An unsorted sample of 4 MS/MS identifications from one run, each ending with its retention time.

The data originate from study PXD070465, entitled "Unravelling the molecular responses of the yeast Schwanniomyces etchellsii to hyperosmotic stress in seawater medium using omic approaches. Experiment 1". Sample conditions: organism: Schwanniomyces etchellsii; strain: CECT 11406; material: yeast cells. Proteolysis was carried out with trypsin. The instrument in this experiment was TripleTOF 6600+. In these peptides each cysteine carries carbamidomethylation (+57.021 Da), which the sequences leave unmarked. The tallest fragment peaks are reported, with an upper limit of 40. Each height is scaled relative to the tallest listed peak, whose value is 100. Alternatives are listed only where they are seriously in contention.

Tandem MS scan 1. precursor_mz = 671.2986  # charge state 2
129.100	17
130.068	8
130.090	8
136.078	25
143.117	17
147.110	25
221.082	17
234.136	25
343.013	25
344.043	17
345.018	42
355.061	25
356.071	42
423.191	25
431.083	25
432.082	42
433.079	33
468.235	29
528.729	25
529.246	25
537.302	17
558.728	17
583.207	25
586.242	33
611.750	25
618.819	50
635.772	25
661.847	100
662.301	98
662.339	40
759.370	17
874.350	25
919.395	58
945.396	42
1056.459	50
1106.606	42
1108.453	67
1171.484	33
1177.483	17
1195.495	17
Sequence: AVDHCYQAYSK (confidence 99%)
Ions assigned: 136.078 [imm. Y]; 143.117 [a2]; 147.110 [y1]; 423.191 [b4]; 528.729 [y8++]; 586.242 [y9++]; 635.772 [y10++]; 662.301 [parent-H2O++]; 759.370 [y6]; 874.350 [b7]; 919.395 [y7]; 945.396 [b8]; 1056.459 [y8]; 1108.453 [b9]; 1171.484 [y9]; 1177.483 [b10-H2O]; 1195.495 [b10]
RT: 6.5 min

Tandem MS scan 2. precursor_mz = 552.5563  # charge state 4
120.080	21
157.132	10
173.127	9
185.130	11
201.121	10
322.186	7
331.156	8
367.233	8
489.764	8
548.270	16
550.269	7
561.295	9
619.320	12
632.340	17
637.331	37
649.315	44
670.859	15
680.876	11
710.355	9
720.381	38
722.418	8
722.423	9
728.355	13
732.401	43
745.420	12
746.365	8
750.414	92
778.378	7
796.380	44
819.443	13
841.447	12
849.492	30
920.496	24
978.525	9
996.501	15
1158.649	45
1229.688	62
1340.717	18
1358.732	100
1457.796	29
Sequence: IAHLDSLVEAGDLKLAEEKR (confidence 99%)
Ions assigned: 157.132 [a2]; 185.130 [b2]; 322.186 [b3]; 489.764 [b9++]; 561.295 [y4]; 619.320 [b6-H2O]; 632.340 [y5]; 637.331 [b6]; 670.859 [y12-H2O++]; 722.418 [a7]; 732.401 [b7-H2O]; 745.420 [y6]; 750.414 [b7]; 849.492 [b8]; 978.525 [b9]; 1158.649 [y10]; 1229.688 [y11]; 1340.717 [y12-H2O]; 1358.732 [y12]; 1457.796 [y13]
RT: 21.9 min

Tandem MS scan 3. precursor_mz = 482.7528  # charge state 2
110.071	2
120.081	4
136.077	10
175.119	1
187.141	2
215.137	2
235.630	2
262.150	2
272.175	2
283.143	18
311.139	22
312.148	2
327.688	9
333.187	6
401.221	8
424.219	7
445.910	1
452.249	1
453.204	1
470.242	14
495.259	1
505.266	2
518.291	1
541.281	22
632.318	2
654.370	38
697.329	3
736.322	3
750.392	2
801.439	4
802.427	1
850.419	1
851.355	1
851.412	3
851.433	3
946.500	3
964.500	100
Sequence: YFLAHASR (confidence 99%)
Ions assigned: 110.071 [imm. H]; 120.081 [imm. F]; 136.077 [imm. Y]; 175.119 [y1]; 235.630 [y4++]; 262.150 [y2]; 283.143 [a2]; 311.139 [b2]; 327.688 [y6++]; 333.187 [y3]; 401.221 [y7++]; 424.219 [b3]; 470.242 [y4]; 495.259 [b4]; 541.281 [y5]; 632.318 [b5]; 654.370 [y6]; 801.439 [y7]; 964.500 [parent]
RT: 9.3 min

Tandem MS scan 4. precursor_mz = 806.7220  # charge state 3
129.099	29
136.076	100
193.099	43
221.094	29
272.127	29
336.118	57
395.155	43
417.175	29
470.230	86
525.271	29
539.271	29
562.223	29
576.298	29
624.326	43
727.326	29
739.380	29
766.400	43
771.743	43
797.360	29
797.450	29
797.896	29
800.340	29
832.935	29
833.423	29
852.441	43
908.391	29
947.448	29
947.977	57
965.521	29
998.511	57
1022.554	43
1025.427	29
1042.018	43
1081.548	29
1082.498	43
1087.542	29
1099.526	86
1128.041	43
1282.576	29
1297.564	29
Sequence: YGDSTMVDGVQKDGLLDVYSQK (confidence 99%)
Ions assigned: 136.076 [imm. Y]; 193.099 [a2]; 221.094 [b2]; 336.118 [b3]; 525.271 [y4]; 624.326 [y5]; 727.326 [b14++]; 766.400 [y14-H2O++]; 832.935 [y15++]; 852.441 [y7]; 947.448 [b18++]; 947.977 [y17++]; 965.521 [y8]; 998.511 [y18++]; 1022.554 [y9]; 1025.427 [b10]; 1042.018 [y19++]; 1099.526 [y20++]; 1128.041 [y21++]
RT: 24.3 min